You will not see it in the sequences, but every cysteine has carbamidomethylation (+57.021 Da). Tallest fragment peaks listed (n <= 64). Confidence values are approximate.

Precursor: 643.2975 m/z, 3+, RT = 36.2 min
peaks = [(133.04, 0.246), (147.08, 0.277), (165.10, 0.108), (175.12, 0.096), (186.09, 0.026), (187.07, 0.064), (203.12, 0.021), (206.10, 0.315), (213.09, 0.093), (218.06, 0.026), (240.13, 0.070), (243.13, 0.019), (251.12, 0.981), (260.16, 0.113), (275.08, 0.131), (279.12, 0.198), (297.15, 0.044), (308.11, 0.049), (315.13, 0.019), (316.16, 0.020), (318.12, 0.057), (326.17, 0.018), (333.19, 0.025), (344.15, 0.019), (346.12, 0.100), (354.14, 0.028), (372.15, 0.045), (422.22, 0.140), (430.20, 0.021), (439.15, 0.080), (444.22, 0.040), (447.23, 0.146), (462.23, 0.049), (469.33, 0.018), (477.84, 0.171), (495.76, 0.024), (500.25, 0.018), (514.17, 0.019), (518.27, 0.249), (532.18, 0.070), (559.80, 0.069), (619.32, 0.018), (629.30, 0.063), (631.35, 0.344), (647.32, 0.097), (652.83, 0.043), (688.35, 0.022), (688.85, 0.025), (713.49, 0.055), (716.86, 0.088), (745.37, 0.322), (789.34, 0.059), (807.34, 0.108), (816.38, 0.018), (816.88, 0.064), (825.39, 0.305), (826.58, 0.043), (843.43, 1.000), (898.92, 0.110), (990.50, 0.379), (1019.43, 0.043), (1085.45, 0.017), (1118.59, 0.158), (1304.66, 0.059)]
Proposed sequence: MFCGGAGEKFPDIANASR
Reliability: 99%
Next best: -
Formula: C82H126N24O26S2; Calculated mass: 1926.8717 Da; Mass error: -0.5 ppm; Cleavages seen: 14 of 17; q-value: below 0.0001; Organism: Caulobacter vibrioides; Measured neutral mass: 1926.871 Da
Fragment assignments: 175.12 -> y(1), 333.19 -> y(3), 447.23 -> y(4), 518.27 -> y(5), 631.35 -> y(6), 843.43 -> y(8), 422.22 -> y(8)²⁺, 990.50 -> y(9), 495.76 -> y(9)²⁺, 1118.59 -> y(10), 559.80 -> y(10)²⁺, 1304.66 -> y(12), 652.83 -> y(12)²⁺, 688.35 -> y(13)²⁺, 716.86 -> y(14)²⁺, 745.37 -> y(15)²⁺, 825.39 -> y(16)²⁺, 898.92 -> y(17)²⁺, 279.12 -> b(2), 439.15 -> b(3), 1085.45 -> b(10), 316.16 -> y(3)-NH3, 430.20 -> y(4)-NH3, 816.38 -> y(16)-H2O²⁺, 816.88 -> y(16)-NH3²⁺, 251.12 -> a(2), 186.09 -> int AN, 187.07 -> int GE, 213.09 -> int PD, 218.06 -> int CG, 275.08 -> int CGG, 308.11 -> int FC, 315.13 -> int GAGE, 326.17 -> int PDI, 344.15 -> int ANAS, 346.12 -> int CGGA, 462.23 -> int GEKF, 133.04 -> C(cam) immonium, 688.85 -> y(13)²⁺ M+1

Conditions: Source species: Caulobacter vibrioides. The sample: strain: NA1000 derivative; material: cells; extract: anti-FLAG co-immunoprecipitation after formaldehyde crosslinking. Proteins were subjected to digestion with trypsin. Fragmentation by HCD; spectra measured on Q Exactive Plus.